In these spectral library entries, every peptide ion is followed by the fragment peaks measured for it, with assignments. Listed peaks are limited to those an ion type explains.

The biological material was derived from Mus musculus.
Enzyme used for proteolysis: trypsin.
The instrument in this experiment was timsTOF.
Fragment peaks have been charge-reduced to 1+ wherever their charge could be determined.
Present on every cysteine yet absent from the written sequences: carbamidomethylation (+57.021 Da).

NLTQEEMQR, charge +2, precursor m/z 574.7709
84.045, 27 imm(E-H2O) / 86.097, 100 imm(L/I) / 87.056, 10 a1 / 101.071, 38 imm(Q) / 102.055, 14 imm(E) / 112.087, 8 imm(R-NH3) / 158.093, 38 y1-NH3 / 175.119, 82 y1 /
200.139, 61 a2 / 211.107, 7 b2-NH3 / 228.135, 24 b2 / 312.155, 15 b3-NH3 / 329.183, 7 b3 / 434.220, 6 y3 / 563.258, 9 y4 / 692.302, 18 y5 /
820.362, 17 y6 / 921.409, 41 y7
Match probability: 0.99

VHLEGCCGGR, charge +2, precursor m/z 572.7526
84.045, 8 imm(E-H2O) / 86.097, 16 imm(L/I) / 102.056, 8 imm(E) / 110.072, 43 imm(H) / 112.087, 4 imm(R-NH3) / 133.043, 2 imm(C(cam)) / 158.092, 3 y1-NH3 / 175.119, 17 y1 /
209.140, 21 a2 / 215.139, 1 internal LE-CO / 223.155, 10 internal HL-CO / 237.135, 92 b2 / 243.134, 1 internal LE / 251.150, 16 internal HL / 289.162, 4 y3 / 350.219, 24 b3 /
362.182, 3 internal HLE-H2O / 380.192, 2 internal HLE / 479.256, 4 b4 / 514.212, 1 y9-H2O²⁺ / 609.223, 2 y5 / 649.219, 1 y6-NH3 / 666.243, 30 y6 / 795.286, 49 y7 /
908.370, 100 y8 / 1045.429, 53 y9
Match probability: 0.99